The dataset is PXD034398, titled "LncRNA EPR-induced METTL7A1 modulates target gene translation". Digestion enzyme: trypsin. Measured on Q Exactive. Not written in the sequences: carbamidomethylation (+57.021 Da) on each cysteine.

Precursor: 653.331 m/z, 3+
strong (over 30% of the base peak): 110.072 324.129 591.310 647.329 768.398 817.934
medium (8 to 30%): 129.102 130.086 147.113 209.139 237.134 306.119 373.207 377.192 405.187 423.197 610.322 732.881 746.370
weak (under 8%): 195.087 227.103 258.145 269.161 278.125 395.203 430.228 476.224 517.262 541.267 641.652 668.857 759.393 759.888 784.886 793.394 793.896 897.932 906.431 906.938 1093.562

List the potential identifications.
EGHVAQSRPHITQSGPEK
Posterior probability: 0.99

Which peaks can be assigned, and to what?
- 147.11: y1+
- 373.21: y3+
- 430.23: y4+
- 517.26: y5+
- 746.37: y7+
- 1093.56: y10+
- 668.86: y12++
- 732.88: y13++
- 768.40: y14++
- 817.93: y15++
- 591.31: y16+++
- 610.32: y17+++
- 324.13: b3+
- 423.20: b4+
- 793.39: b15++
- 129.10: y1-H2O+
- 130.09: y1-NH3+
- 258.15: y2-H2O+
- 759.39: y14-H2O++
- 759.89: y14-NH3++
- 306.12: b3-H2O+
- 405.19: b4-H2O+
- 476.22: b5-H2O+
- 541.27: b10-H2O++
- 784.89: b15-NH3++
- 897.93: b17-NH3++
- 395.20: a4+
- 647.33: precursor-H2O+++
- 195.09: internal GH
- 209.14: internal HV-CO
- 227.10: internal PE
- 237.13: internal HV
- 110.07: imm H
- 793.90: b15++ isotope